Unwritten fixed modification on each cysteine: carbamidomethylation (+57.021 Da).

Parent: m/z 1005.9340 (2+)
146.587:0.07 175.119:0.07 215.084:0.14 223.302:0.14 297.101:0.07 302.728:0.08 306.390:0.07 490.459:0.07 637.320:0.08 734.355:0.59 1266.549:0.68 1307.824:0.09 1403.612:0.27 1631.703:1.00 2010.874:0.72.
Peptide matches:
* MTFPMHGSCIDHSSFTR (strong)
PTMs: only the fixed ones
Molecular formula: C85H127N25O26S3
Monoisotopic mass: 2009.8546 Da
Intensity explained: 66%
Backbone bonds with an ion: 5 of 16
From protein: Beta-lactamase domain-containing protein (NVIE_007180, A0A060HP33)
Measured neutral mass: 2009.853 Da
Stretches of unproven order: M1-F3, P4-M5, G7-D11, H12-T16
Ions assigned: y1 175.119, y6 734.355, y11 1266.549, y12 1403.612, y14 1631.703, b2-H2O 215.084

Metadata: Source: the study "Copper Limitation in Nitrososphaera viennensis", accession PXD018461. The sample material stems from Nitrososphaera viennensis EN76. Sample conditions: strain: EN76; material: cells; treatment: copper limitation (TETA chelator); time: 13 days; extract: TRIzol protein extract. The proteins had been digested by trypsin. Spectra were acquired on Q Exactive Plus. The software merged each recognised isotope cluster into one peak at charge 1.